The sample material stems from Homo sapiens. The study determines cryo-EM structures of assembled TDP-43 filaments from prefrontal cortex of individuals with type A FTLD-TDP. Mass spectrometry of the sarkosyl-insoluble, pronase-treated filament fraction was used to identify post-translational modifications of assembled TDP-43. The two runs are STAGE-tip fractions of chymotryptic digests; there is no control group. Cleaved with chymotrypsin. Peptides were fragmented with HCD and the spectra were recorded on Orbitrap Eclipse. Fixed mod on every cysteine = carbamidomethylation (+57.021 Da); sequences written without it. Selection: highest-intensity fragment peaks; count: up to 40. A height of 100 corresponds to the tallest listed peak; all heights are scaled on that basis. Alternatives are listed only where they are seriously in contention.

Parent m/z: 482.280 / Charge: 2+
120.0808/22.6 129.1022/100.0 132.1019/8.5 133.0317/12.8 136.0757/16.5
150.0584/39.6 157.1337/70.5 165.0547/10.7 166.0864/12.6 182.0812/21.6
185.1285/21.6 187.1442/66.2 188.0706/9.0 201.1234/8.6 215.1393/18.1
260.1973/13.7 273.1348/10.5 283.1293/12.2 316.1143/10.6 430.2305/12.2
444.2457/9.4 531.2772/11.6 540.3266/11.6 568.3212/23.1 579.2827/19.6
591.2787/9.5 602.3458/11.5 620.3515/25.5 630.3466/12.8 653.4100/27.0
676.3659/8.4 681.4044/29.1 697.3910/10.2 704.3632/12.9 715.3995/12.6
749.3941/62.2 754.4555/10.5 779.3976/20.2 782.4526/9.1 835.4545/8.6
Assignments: 132.1019: y1 +L | 260.1973: y2 +K | 835.4545: y7 | 591.2787: b5 | 704.3632: b6 +L | 676.3659: a6 | 120.0808: immonium F
Ranked matches:
  KFDEALKL: 75%
  KSSSSNLKI: 10%
More than one sequence is compatible with the scan.